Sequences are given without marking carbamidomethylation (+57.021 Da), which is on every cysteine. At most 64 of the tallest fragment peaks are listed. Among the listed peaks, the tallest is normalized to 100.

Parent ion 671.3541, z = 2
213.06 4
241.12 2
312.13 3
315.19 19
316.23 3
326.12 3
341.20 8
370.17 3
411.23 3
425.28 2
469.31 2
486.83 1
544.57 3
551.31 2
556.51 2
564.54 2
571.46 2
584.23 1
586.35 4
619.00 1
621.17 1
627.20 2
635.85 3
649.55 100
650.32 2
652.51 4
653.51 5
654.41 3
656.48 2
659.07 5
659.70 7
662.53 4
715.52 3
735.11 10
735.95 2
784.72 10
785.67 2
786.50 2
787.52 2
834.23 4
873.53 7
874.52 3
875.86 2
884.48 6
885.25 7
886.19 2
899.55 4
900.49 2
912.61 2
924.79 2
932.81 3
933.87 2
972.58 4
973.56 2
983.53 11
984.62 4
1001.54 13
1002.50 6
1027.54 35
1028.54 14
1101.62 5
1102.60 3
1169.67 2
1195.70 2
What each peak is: 315.19 is y3, 586.35 is y5, 715.52 is y6, 786.50 is y7, 873.53 is y8, 972.58 is y9, 1101.62 is y10, 551.31 is y10^2, 241.12 is b2, 370.17 is b3, 469.31 is b4, 912.61 is b8, 1027.54 is b9, 1195.70 is b11, 884.48 is a8, 662.53 is precursor-H2O^2, 874.52 is y8 iso1, 973.56 is y9 iso1, 1028.54 is b9 iso1, 1102.60 is y10 iso1
Top hit: [Delta:H(2)C(2)]-TIEVSAERDPAK (confidence 80%); else something else (confidence 20%)
Precursor neutral mass: 1340.694 Da

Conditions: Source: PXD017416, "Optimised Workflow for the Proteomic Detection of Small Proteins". Derived from Bacillus subtilis subsp. subtilis str. 168. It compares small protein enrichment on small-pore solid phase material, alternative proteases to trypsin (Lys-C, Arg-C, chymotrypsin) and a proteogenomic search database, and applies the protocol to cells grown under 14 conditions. Experimental condition: strain: 168 trp+; material: cells (intracellular proteins); extract: Lys-C digest; method: LTQ Orbitrap Elite, CID. Peptides were produced with trypsin as the protease. The peptide ions were fragmented by CID. Fragment tolerance: 0.5 m/z.